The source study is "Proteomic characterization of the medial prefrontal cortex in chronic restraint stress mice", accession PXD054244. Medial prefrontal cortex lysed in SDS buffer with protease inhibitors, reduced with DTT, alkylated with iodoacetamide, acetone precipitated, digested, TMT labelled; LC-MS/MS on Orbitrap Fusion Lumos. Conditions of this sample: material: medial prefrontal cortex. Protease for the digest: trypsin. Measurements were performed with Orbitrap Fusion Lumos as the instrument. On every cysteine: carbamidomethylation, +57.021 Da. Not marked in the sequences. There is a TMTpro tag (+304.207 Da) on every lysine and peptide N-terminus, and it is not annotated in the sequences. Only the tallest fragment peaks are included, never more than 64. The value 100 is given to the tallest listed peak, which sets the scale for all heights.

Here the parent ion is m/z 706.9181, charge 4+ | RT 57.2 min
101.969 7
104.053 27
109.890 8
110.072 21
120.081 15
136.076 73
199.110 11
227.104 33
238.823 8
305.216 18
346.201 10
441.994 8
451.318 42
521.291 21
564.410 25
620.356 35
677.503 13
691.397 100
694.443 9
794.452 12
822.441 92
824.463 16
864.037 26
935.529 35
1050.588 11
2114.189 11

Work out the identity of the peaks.
691.397 b_4, 822.441 b_5, 136.076 imm(Y), 451.318 y_1, 935.529 b_6, 620.356 b_3, 227.104 int. PE, 104.053 imm(M), 864.037 y_9++, 564.410 y_2, 521.291 b_2, 305.216 whole tag, 1050.588 int. PELYKD, 199.110 int. PE-CO, 694.443 y_6++

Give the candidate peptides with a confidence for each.
1. SEVAMLYPELYKDLLK [99%]

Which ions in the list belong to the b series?
b2, b3, b4, b5 and b6.

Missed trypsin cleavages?
Missed after K12; count 1.

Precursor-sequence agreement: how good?
The theoretical m/z is 706.9142, which gives an error of +5.5 ppm.